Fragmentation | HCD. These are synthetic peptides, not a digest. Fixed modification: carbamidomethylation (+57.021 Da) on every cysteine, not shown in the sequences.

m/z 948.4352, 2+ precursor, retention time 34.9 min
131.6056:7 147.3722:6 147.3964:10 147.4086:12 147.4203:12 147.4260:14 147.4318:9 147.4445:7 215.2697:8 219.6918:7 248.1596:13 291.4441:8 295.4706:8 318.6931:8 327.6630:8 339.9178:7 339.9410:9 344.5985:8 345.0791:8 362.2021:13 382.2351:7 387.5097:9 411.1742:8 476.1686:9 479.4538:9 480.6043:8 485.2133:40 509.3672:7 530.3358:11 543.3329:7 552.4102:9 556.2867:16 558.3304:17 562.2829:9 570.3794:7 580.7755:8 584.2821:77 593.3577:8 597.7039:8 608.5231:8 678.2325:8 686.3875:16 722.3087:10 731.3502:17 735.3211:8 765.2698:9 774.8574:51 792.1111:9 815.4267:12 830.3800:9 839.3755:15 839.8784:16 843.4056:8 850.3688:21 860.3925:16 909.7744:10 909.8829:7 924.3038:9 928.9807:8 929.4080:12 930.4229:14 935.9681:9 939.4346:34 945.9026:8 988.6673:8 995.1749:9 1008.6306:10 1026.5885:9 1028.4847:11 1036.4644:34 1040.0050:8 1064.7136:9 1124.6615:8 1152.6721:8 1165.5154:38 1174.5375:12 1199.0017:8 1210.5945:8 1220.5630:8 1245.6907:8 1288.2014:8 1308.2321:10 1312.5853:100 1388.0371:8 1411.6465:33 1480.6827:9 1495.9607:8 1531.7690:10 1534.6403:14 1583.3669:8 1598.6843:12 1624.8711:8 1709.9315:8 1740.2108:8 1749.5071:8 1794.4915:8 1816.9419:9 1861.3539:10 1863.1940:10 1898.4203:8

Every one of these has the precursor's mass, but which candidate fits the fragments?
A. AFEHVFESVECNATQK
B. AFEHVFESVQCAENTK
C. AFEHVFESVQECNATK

AFEHVFESVQCAENTK, candidate B.

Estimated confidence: 99%
Matched peaks:
ion	m/z
y2 +TK	248.1596
y3 +N	362.2021
y5 +AE	562.2829
y6 +C	722.3087
y7 +Q	850.3688
y9 +SV	1036.4644
y10 +E	1165.5154
y11 +F	1312.5853
y12 +V	1411.6465
y13²⁺ +H	774.8574
y14²⁺ +E	839.3755
b4	485.2133
b5 +V	584.2821
b6 +F	731.3502
b7 +E	860.3925
b10 +SVQ	1174.5375
b13 +CAE	1534.6403
y14-H2O²⁺	830.3800
b8-H2O	929.4080
b9-H2O	1028.4847
a5	556.2867
precursor-H2O²⁺	939.4346
y14²⁺ iso1	839.8784